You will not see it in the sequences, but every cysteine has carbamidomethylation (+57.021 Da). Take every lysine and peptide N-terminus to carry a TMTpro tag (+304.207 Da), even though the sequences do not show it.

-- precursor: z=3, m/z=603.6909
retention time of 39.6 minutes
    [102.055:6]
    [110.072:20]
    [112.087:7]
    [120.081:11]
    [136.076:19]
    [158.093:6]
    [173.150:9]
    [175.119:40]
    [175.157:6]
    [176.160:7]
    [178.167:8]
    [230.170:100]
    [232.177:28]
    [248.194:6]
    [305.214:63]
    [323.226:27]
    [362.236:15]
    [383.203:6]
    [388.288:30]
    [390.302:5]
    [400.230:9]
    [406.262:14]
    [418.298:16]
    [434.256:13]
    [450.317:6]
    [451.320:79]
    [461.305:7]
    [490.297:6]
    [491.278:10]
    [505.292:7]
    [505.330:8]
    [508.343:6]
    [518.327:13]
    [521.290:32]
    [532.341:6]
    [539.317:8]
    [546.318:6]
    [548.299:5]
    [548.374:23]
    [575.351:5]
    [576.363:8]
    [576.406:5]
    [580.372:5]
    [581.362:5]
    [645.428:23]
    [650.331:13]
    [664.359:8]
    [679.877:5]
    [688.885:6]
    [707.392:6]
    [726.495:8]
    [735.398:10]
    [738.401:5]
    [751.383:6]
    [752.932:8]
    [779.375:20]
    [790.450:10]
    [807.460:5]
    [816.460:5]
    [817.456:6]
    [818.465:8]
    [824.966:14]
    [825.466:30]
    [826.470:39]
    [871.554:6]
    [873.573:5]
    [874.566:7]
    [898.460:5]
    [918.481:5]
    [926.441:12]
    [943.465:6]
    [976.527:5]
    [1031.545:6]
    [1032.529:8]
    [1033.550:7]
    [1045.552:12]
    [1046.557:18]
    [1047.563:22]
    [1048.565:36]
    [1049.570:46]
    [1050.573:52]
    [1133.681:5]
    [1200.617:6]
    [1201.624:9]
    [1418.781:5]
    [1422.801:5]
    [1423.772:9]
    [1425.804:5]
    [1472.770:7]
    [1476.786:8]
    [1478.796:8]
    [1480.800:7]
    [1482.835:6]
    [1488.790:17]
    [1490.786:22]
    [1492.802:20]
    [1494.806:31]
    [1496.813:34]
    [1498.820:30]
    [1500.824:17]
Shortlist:
1. TDEEFKK - 90%
Molecular formula: C63[13C]21H136N12[15N]6O24
Monoisotopic mass: 1808.0502 Da
Explained intensity: 18%
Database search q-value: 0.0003
Neutral mass: 1808.051 Da
Order taken from the database: none
Assigned peaks: 451.320 y1; 305.214 cleaved tag; 521.290 b2; 779.375 b4; 406.262 b1; 650.331 b3; 926.441 b5; 120.081 imm(F); 102.055 imm(E); 751.383 a4; 679.877 b6++; 580.372 y4++

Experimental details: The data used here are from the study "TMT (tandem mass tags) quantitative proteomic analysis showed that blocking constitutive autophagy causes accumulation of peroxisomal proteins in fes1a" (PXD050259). The specimen is from Arabidopsis thaliana. Sample details: material: seedlings; medium: MS solid medium. Peptides were produced with trypsin as the protease. Acquisition details: instrument Q Exactive HF, fragmentation HCD.